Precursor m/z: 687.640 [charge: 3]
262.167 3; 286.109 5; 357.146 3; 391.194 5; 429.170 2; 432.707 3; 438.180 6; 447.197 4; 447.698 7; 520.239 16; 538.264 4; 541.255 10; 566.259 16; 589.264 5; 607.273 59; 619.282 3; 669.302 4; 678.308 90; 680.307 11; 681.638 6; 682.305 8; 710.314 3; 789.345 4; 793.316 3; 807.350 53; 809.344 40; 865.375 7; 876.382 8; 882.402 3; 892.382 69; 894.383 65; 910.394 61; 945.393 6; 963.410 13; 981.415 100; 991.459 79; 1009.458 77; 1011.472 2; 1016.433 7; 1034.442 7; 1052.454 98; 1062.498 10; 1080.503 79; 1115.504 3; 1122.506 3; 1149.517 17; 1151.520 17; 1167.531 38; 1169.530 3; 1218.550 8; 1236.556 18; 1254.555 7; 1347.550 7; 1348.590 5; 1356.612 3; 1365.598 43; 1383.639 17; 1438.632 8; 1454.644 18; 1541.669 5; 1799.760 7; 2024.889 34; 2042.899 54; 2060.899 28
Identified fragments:
391.194	y3 +ESR
520.239	y4 +E
607.273	y5 +S
678.308	y6 +A
807.350	y7 +E
894.383	y8 +S
447.698	y8^2
981.415	y9 +S
1052.454	y10 +A
1151.520	y11 +V
566.259	b5
680.307	b6 +N
809.344	b7 +E
910.394	b8 +T
1009.458	b9 +V
1080.503	b10 +A
1167.531	b11 +S
1254.555	b12 +S
1454.644	b14 +EA
1541.669	b15 +S
1799.760	b17 +EE
589.264	y5-H2O
789.345	y7-H2O
963.410	y9-H2O
1034.442	y10-H2O
682.305	y13-H2O^2
892.382	b8-H2O
991.459	b9-H2O
1062.498	b10-H2O
1149.517	b11-H2O
1236.556	b12-H2O
1365.598	b13-H2O
538.264	a5
882.402	a8
681.638	precursor-H2O^3
2060.899	precursor
Ranking:
1) VHDDVNETVASSEASEESR (confidence 99%)
Mods: none
Chemical formula: C81H129N25O38
Monoisotopic mass: 2059.8930 Da
Share of listed intensity explained: 84%
Cleavages seen: 13 of 18
Source protein: Uncharacterized protein (AM588_10001243, W2KKM9)
Location: 74-92
Neutral mass: 2059.898 Da

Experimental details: Derived from Phytophthora nicotianae. The sample was digested using trypsin. The measurements were made on timsTOF Pro.